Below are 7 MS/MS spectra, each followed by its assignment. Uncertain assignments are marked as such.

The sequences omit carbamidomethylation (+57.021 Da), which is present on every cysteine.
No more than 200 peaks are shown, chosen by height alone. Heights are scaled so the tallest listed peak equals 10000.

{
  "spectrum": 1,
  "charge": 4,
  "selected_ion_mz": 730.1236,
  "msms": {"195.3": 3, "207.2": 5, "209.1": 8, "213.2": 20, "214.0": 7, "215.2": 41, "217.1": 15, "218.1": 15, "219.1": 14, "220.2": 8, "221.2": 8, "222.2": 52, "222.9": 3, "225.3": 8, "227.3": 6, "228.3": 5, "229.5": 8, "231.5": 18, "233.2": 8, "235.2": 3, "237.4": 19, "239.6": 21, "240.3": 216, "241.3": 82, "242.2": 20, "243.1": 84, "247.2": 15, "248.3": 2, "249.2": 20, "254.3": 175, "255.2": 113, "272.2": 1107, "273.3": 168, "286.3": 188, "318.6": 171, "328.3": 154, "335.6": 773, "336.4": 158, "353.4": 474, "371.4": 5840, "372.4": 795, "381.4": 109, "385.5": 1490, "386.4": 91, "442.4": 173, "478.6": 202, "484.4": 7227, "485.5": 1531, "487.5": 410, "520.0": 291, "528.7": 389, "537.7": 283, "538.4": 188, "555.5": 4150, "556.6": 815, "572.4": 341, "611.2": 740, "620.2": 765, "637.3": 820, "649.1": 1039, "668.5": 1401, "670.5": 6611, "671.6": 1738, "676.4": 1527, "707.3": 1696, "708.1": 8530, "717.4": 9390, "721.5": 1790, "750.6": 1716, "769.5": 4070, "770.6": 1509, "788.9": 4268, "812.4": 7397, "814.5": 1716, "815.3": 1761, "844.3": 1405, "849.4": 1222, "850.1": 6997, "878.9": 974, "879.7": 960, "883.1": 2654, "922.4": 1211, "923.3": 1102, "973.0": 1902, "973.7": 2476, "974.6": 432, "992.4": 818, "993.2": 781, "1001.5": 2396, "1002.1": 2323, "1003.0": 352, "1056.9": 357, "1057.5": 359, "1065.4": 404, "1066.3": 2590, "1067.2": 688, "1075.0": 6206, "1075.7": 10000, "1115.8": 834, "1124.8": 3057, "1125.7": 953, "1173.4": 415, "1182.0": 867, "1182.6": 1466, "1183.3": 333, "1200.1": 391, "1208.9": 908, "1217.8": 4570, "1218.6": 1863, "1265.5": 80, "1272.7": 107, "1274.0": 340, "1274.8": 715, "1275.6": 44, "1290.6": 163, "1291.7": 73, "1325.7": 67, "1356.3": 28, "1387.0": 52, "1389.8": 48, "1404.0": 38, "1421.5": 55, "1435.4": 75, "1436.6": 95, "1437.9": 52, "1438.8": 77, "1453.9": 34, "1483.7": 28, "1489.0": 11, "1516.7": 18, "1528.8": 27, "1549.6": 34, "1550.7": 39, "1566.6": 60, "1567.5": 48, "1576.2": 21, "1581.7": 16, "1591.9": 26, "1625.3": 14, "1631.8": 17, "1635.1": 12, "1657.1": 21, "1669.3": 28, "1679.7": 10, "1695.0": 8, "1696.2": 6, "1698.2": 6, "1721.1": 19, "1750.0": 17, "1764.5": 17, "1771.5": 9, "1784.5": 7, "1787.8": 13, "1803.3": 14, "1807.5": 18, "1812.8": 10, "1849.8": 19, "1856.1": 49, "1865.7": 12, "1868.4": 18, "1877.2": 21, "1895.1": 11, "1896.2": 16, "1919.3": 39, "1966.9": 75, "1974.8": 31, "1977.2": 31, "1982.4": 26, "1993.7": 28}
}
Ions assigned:
y2+ +PR 272.2
y4+ +IV 484.4
y5+ +A 555.5
y6+ +D 670.5
y7+ +V 769.5
y7++ 385.5
y11++ 620.2
y12++ +L 676.4
y14++ +YL 814.5
y15++ +E 878.9
y16++ +S 922.4
b17++ 1001.5
b18++ +F 1075.0
b18+++ 717.4
b19++ +V 1124.8
b20++ +D 1182.0
b20+++ 788.9
b21++ +A 1217.8
b21+++ 812.4
b23+++ +IV 883.1
b2-H2O+ 240.3
b18-H2O++ 1066.3
b19-H2O++ 1115.8
b21-H2O++ 1208.9
y3+ or b3+ 371.4
y17+++ or b16+++ 649.1
y22+++ or b22+++ 850.1
b16++ or y17++ 973.0
y4+ 13C 485.5
y5+ 13C 556.6
y6+ 13C 671.6
y7+ 13C 770.6
Peptide candidates:
1. EKLPDDFQTSEYLLQHGFVDAIVPR, almost certain, 99%

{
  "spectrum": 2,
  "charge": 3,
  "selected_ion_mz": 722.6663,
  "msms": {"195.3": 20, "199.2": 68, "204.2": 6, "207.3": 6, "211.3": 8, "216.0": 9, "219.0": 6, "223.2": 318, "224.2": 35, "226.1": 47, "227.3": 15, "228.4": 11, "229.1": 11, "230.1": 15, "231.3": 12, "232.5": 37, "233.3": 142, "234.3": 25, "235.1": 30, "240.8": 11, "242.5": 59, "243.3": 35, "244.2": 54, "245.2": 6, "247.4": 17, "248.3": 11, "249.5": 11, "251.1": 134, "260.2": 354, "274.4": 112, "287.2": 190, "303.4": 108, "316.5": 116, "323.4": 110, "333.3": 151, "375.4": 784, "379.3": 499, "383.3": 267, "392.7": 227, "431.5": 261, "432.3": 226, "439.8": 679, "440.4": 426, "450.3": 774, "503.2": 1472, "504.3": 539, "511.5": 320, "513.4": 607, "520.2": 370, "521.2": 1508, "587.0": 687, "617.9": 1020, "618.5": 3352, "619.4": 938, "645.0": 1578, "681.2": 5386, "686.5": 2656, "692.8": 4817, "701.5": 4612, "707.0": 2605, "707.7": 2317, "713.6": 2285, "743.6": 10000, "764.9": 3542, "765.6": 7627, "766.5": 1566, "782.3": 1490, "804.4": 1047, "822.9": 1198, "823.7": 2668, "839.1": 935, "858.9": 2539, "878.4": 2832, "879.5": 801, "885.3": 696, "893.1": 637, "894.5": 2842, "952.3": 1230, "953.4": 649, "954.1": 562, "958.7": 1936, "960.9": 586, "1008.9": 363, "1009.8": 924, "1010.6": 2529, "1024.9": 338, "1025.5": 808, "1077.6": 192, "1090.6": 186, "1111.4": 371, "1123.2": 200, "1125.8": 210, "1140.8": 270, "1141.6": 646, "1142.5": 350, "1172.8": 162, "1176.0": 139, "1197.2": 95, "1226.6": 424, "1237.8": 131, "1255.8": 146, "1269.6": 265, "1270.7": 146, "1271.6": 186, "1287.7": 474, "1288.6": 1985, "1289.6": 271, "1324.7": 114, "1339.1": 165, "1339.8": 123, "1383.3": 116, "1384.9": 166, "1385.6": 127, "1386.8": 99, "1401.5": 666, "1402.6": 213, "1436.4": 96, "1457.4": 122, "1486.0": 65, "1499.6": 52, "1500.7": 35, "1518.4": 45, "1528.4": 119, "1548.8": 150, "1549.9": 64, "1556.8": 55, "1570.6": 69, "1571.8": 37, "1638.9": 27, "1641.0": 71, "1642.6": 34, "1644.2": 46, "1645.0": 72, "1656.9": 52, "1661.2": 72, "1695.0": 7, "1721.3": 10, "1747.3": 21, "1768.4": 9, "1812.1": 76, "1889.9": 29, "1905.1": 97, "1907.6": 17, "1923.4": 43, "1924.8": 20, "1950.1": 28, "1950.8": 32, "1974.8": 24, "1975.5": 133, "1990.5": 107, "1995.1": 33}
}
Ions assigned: -
Peptide candidates: no reliable match

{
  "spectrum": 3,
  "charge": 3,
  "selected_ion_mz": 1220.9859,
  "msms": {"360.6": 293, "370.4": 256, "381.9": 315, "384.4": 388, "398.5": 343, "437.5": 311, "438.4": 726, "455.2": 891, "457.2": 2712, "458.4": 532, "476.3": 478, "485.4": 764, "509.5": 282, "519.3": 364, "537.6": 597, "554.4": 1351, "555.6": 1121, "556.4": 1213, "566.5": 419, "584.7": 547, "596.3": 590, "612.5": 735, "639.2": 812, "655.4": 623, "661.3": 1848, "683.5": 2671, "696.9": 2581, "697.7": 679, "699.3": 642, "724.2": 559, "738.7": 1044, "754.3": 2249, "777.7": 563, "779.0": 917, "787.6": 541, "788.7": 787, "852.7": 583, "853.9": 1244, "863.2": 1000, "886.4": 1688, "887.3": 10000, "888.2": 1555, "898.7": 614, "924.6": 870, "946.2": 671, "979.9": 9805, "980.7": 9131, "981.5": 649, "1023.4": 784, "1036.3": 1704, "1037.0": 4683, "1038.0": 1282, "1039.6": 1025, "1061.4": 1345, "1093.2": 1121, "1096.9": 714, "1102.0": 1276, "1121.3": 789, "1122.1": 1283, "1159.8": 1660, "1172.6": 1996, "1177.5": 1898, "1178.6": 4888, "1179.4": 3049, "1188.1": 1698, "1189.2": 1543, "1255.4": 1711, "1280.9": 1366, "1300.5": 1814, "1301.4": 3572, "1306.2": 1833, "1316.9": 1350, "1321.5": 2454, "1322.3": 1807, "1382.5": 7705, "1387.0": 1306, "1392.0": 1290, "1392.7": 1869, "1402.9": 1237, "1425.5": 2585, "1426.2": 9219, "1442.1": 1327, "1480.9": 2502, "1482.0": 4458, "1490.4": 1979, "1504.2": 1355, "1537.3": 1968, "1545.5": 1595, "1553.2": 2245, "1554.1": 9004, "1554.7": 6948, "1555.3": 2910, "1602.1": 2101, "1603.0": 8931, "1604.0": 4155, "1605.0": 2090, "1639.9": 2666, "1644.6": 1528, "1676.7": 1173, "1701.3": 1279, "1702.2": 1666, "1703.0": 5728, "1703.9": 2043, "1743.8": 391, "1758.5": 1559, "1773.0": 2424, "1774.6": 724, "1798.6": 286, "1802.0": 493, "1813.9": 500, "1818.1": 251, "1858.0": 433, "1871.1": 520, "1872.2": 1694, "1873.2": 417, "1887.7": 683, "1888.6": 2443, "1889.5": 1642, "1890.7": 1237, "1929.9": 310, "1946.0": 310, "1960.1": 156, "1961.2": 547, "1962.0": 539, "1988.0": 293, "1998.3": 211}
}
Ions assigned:
y4+ 457.2
y5+ +V 556.4
y6+ +V 655.4
y7+ +V 754.3
y9+ +AV 924.6
y12+ +PYH 1321.5
y12++ 661.3
y13+ +A 1392.7
y13++ 696.9
y17+ 1773.0
y17++ 887.3
y18++ +W 979.9
y20++ +II 1093.2
y21++ +G 1122.1
y22++ +N 1178.6
y25++ +YDE 1382.5
y26++ +S 1426.2
y28++ +EQ 1554.1
y32+++ 1159.8
y33++ +A 1774.6
b5+ 455.2
b6+ +V 554.4
b7+ +E 683.5
b16+ 1703.0
b28++ 1504.2
b29++ +V 1553.2
b30++ +V 1603.0
y27-H2O++ 1480.9
y19++ or y28+++ 1037.0
b10+ or y10+ 1061.4
b24++ or y24++ 1300.5
y4+ 13C 458.4
y12+ 13C 1322.3
b16+ 13C 1703.9
Peptide candidates:
1. LAQAAVEQSYDENGIIWPVAIAPYHAVVVVPNVK, almost certain, 99%

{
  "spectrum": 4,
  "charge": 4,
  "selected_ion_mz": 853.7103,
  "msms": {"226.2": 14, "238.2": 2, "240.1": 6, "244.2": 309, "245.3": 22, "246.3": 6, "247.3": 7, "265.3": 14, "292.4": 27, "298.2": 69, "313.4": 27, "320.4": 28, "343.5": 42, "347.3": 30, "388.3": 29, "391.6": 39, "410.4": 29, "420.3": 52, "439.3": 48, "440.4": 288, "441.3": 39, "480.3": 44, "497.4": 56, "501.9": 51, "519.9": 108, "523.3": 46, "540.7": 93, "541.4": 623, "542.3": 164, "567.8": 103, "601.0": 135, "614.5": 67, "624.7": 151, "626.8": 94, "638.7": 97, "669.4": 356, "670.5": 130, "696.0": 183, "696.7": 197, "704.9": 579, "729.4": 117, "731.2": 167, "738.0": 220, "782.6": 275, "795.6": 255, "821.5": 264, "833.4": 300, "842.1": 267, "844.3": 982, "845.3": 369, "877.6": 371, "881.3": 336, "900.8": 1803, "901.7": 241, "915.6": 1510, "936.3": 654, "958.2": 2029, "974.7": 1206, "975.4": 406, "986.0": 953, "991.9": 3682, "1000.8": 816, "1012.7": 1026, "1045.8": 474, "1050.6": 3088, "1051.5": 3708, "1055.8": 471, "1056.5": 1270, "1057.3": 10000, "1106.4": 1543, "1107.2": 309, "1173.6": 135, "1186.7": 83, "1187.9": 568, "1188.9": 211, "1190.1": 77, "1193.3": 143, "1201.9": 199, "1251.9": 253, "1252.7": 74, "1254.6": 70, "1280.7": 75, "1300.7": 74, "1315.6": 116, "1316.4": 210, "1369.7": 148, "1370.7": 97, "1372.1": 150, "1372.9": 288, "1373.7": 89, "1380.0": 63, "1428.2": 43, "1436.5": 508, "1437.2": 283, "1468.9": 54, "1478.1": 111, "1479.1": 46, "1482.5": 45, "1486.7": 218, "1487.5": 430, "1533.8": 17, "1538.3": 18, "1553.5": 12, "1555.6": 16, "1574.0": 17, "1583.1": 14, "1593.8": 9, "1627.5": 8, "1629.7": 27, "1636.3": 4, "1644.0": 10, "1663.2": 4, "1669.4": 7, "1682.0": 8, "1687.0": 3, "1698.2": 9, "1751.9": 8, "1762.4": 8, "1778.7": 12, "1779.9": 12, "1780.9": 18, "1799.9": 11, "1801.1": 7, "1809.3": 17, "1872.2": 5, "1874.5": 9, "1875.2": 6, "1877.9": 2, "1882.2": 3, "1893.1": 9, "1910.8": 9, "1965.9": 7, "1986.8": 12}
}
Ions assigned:
y2+ +PK 244.2
y4+ +PV 440.4
y5+ +T 541.4
y6+ +Q 669.4
y7+ +L 782.6
b16++ 844.3
b17++ +I 900.8
b18++ +A 936.3
b20++ +QI 1056.5
b20+++ 704.9
b21++ +V 1106.4
b21+++ 738.0
b22++ +Y 1187.9
b23++ +Q 1251.9
b24+++ +Q 877.6
b25+++ +L 915.6
b26++ +Q 1436.5
b26+++ 958.2
b27++ +T 1486.7
b27+++ 991.9
y4+ 13C 441.3
y5+ 13C 542.3
y6+ 13C 670.5
Peptide candidates:
1. LTVAGGHNLHFENPQAIAQIVYQQLQTPVPK, almost certain, 98%

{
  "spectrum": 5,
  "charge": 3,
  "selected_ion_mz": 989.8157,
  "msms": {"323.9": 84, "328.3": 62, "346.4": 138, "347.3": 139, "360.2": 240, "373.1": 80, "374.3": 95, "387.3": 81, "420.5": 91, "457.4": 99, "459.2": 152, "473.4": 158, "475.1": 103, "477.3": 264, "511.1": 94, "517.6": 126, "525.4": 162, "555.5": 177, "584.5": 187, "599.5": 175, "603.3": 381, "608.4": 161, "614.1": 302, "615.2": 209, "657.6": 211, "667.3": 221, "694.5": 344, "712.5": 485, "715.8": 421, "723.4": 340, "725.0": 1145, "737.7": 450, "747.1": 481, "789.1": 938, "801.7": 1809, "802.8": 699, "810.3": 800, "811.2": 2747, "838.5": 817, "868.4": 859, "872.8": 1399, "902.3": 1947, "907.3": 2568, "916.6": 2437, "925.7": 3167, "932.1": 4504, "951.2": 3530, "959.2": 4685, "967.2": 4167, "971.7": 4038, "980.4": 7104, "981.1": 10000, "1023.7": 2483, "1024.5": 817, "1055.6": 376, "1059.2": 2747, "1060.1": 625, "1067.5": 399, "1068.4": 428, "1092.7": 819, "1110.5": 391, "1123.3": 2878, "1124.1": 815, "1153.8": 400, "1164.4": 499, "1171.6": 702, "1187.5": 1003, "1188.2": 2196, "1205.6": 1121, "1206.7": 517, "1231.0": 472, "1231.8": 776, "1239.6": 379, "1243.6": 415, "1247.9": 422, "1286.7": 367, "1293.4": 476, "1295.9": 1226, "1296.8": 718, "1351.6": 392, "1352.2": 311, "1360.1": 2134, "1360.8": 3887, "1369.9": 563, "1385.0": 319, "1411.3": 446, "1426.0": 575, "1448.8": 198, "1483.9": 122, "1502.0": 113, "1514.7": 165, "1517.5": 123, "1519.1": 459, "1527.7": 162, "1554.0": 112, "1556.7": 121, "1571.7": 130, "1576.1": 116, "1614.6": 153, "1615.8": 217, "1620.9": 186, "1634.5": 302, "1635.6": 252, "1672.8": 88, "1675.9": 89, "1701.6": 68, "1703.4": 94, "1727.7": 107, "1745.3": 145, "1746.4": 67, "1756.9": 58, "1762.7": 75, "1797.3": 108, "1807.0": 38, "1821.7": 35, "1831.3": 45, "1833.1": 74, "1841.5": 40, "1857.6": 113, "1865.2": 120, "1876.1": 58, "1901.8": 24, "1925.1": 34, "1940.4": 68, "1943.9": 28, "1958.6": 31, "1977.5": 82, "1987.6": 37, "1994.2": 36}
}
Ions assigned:
y6+ 723.4
y10+ 1164.4
y11+ +E 1293.4
y14+ +DPE 1634.5
b9+ 1092.7
b10+ +I 1205.6
b10++ 603.3
b11++ +K 667.3
b12++ +D 725.0
b15++ +PEE 902.3
b16++ +L 959.2
b17++ +E 1023.7
b18++ +A 1059.2
b19++ +Q 1123.3
b22++ +ESE 1295.9
b23++ +E 1360.1
b23+++ 907.3
b24++ +M 1426.0
b24+++ 951.2
y3-H2O+ 360.2
y15-H2O++ 872.8
y20-H2O++ 1171.6
b4-H2O+ 477.3
b22-H2O++ 1286.7
a6+ 694.5
b20++ or b10-H2O+ 1187.5
b10+ 13C 1206.7
y14+ 13C 1635.6
Peptide candidates:
1. MIHLINQLEIKDPEELEAQESEEMV, almost certain, 99%

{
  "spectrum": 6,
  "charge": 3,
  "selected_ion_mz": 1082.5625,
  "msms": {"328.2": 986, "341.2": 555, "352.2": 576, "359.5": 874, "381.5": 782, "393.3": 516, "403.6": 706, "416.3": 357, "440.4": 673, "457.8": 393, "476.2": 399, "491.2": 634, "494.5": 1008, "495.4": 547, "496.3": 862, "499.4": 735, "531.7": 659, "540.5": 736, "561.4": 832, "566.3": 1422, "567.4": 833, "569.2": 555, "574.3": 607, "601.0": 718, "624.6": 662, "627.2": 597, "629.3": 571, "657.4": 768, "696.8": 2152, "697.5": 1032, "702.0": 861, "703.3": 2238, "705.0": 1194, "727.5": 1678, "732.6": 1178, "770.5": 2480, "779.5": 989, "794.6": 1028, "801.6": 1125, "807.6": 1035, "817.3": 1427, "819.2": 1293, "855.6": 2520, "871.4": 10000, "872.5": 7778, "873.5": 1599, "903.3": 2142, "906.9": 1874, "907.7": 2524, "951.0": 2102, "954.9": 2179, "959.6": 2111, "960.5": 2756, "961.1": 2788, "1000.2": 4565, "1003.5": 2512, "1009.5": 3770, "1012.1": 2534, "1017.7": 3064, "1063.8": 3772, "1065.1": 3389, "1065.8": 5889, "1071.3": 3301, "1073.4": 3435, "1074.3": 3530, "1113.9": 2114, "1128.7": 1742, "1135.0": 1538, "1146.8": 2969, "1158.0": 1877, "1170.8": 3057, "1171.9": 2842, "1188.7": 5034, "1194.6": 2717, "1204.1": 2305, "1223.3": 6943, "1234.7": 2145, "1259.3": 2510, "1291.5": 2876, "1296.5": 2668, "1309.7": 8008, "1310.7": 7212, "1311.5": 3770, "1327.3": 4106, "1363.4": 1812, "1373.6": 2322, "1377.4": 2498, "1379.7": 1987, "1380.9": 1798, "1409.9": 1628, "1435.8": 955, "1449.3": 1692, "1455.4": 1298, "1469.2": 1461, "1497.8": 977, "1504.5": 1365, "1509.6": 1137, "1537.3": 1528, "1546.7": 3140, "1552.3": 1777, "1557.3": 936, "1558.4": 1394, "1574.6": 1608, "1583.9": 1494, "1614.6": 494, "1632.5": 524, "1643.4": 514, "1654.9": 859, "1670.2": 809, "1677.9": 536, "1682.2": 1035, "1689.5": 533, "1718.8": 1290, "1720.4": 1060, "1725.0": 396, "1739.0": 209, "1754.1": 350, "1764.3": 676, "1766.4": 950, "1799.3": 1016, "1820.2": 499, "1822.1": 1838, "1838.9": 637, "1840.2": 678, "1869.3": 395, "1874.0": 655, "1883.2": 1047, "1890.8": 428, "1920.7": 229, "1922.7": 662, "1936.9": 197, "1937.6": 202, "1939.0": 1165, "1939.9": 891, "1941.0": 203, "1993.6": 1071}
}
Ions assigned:
y3+ +AIR 359.5
y6+ +NDD 703.3
y6++ 352.2
y8+ +PA 871.4
y11+ +LPI 1194.6
y12+ +D 1309.7
y13++ +V 705.0
y14+ +T 1509.6
y21++ 1170.8
y24++ +SLL 1327.3
b4+ 381.5
b5+ +I 494.5
b18+ 1936.9
b10-H2O+ 1003.5
b13-NH3+ 1379.7
b19-H2O++ 1017.7
b20-H2O++ 1074.3
y12+ 13C 1310.7
Peptide candidates:
1. LGIPIVSLLDTNCDPQTVDLPIPANDDAIR, highly likely, 85%

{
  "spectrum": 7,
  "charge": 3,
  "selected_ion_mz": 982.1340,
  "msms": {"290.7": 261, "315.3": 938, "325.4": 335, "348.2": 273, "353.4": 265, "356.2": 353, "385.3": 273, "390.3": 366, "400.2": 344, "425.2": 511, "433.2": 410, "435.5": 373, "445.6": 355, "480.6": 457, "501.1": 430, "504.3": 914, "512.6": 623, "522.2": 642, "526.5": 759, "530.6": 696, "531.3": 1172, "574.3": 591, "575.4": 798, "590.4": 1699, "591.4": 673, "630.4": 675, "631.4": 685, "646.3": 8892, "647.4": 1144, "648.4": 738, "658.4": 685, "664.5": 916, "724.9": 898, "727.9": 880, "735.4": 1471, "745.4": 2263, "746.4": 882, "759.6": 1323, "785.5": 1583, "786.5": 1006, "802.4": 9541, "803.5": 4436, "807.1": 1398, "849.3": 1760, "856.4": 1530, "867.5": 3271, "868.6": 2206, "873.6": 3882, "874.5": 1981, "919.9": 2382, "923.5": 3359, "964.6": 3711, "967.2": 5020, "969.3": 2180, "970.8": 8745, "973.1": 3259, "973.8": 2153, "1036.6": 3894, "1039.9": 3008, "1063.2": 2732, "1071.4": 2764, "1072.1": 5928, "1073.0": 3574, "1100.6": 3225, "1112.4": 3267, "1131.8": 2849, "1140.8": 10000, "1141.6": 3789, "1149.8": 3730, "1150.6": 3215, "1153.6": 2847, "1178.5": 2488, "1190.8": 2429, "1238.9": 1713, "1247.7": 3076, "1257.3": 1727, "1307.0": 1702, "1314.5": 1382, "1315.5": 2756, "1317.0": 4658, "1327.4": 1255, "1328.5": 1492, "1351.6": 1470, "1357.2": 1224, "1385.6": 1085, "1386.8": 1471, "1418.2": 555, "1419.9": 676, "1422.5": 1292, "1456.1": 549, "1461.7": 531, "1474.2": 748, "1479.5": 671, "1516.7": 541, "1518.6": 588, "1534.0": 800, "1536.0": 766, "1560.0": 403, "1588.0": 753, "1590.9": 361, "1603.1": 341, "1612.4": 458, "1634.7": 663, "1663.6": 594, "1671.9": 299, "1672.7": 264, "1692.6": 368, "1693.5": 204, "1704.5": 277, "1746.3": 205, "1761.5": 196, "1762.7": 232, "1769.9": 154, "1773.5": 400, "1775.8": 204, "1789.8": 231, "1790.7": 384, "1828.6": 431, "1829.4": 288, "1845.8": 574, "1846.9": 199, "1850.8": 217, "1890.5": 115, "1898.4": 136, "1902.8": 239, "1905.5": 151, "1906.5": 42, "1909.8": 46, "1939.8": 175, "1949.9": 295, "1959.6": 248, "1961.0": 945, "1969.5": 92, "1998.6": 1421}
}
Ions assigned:
y4+ 531.3
y5+ +D 646.3
y6+ +V 745.4
y7+ +G 802.4
y8+ +A 873.6
y18+ 1949.9
y20++ +AG 1039.9
y24++ 1307.0
b7+ 867.5
b11+ 1153.6
b17+ 1845.8
b17++ 923.5
b19++ +LI 1036.6
b20++ +A 1072.1
b21++ +G 1100.6
b22++ +V 1149.8
b25++ +DEI 1328.5
b26++ +N 1385.6
y3-NH3+ 385.3
y7-NH3+ 785.5
y8-NH3+ 856.4
b20-H2O++ 1063.2
y5+ 13C 647.4
y6+ 13C 746.4
y7-NH3+ 13C 786.5
y7+ 13C 803.5
b7+ 13C 868.6
y8+ 13C 874.5
b17+ 13C 1846.9
Peptide candidates:
1. MVTYCLVAGGTGPMDEYLIAGVDEINR, highly likely, 90%

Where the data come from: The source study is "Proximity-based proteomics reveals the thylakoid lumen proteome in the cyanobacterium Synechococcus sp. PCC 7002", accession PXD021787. The study's record names Synechococcus sp. and Picosynechococcus sp. PCC 7002. Digestion enzyme: trypsin. Measurements were performed with Q Exactive HF-X as the instrument. Fragment tolerance: 0.5 m/z.